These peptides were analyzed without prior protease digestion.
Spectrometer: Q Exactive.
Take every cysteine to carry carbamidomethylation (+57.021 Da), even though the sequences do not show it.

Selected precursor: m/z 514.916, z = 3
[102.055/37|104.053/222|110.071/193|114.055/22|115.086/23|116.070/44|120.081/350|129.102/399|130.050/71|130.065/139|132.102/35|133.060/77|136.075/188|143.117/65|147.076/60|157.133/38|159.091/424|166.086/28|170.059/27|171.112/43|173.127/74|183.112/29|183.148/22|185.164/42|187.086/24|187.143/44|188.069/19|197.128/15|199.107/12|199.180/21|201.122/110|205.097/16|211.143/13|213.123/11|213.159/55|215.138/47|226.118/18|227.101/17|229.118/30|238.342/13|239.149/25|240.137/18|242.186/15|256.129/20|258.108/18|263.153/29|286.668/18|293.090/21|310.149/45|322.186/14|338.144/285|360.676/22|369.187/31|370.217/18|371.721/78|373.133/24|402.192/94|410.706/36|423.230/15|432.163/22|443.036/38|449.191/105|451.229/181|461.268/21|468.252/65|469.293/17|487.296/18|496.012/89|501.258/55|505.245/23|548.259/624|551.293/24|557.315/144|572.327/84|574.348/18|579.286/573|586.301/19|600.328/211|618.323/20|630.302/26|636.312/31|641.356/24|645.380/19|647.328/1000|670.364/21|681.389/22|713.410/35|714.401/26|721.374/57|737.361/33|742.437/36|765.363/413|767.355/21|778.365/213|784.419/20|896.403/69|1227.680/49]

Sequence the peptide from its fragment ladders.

Converting the precursor at m/z 514.916 (3+) to neutral mass gives 1541.726 Da.

The y series goes from the C-terminus, and its starting value is water plus a proton (19.018):
y2 293.090: +274.072 = a gap that could be C(+57.02) + N
y3 449.191: +156.101 = R
y4 548.259: +99.068 = V
y5 647.328: +99.069 = V
y6 778.365: +131.037 = M
From the final y ion to the whole peptide (MH+): 764.37 = a gap (residues unknown)

b ladder from the N-terminus, baseline proton = 1.007:
b1 130.050: +129.043 = tentatively E
b3 338.144: +208.094 = a gap that could be A + H
b4 451.229: +113.085 = L/I
b5 579.286: +128.057 = Q
b6 765.363: +186.077 = W
b7 896.403: +131.040 = M

These steps get as far as (129.043 Da)(208.094 Da)LQWMVVR(274.072 Da), leaving the gaps open. Any L could be I.

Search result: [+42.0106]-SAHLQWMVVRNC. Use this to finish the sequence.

129.043: [+42.0106]-S, 129.043 by calculation
208.094: AH, 208.096 by calculation
274.072: NC[+57.0215], 274.074 by calculation
The whole peptide comes to 1541.723 Da, against 1541.726 measured.

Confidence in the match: 99%
Assignments: a1 = 102.055; imm M = 104.053; imm H = 110.071; b1 = 130.050; imm W = 159.091; b4^2+ = 226.118; y2 = 293.090; a3 = 310.149; internal AHL = 322.186; b3 = 338.144; internal VRN = 370.217; a4 = 423.230; y3-NH3 = 432.163; y3 = 449.191; b4 = 451.229; y4 = 548.259; a5 = 551.293; b5 = 579.286; y5-NH3 = 630.302; y5 = 647.328; b6 = 765.363; y6 = 778.365; b7 = 896.403
Another precursor seems to contribute: VRMNVLADALKSIN, charge 3, m/z 515.29; its peaks: y1 = 133.060; y4 = 461.268; b4 = 501.258; b5 = 600.328; b6 = 713.410